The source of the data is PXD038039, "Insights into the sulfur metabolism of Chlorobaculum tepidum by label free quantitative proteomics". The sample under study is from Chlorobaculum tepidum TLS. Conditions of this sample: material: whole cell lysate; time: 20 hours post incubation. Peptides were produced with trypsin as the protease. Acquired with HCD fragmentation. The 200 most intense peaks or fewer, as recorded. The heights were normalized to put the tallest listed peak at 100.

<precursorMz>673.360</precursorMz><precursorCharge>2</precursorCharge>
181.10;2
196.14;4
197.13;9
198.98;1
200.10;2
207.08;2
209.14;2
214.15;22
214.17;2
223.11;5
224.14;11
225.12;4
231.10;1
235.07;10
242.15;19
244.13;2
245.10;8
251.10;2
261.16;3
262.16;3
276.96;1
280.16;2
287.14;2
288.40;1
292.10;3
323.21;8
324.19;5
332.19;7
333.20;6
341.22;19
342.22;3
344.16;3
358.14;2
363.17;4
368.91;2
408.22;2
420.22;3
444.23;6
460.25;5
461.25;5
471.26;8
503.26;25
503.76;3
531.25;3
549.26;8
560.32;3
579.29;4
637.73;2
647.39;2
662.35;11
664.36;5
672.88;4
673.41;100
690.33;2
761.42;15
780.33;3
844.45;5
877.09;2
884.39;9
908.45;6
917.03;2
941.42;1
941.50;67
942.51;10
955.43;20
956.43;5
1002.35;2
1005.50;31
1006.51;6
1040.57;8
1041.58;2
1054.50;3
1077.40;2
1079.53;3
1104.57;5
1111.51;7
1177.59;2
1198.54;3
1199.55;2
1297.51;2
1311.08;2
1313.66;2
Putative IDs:
  QLVPM(ox)VIETSGR, confident
Mods: oxidation on M5 | Elemental formula: C57H100N16O19S | Calculated mass: 1344.7071 Da | Share of listed intensity explained: 55% | Bond coverage: 7 of 11 | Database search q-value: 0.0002 | Protein's organism: Chlorobaculum tepidum | Observed mass: 1344.705 Da
Identified fragments:
m/z 941.50: y9-CH4SO
m/z 1005.50: y9
m/z 503.26: y9++
m/z 214.15: a2
m/z 341.22: b3
m/z 242.15: b2
m/z 761.42: y7
m/z 224.14: b2-H2O
m/z 662.35: y6
m/z 942.51: y9-CH4SO M+1
m/z 197.13: VP internal
m/z 471.26: y9-CH4SO++
m/z 1040.57: y10-CH4SO
m/z 323.21: b3-H2O
m/z 245.10: PM(ox) internal
m/z 549.26: y5
m/z 1006.51: y9 M+1
m/z 908.45: y8
m/z 844.45: y8-CH4SO
m/z 664.36: parent-H2O++
m/z 324.19: b3-NH3
m/z 1104.57: y10
m/z 225.12: b2-NH3
m/z 342.22: b3 M+1
m/z 344.16: VPM(ox) internal
m/z 420.22: y4
m/z 503.76: y9++ M+1
m/z 531.25: y5-H2O
m/z 1041.58: y10-CH4SO M+1
m/z 231.10: ET internal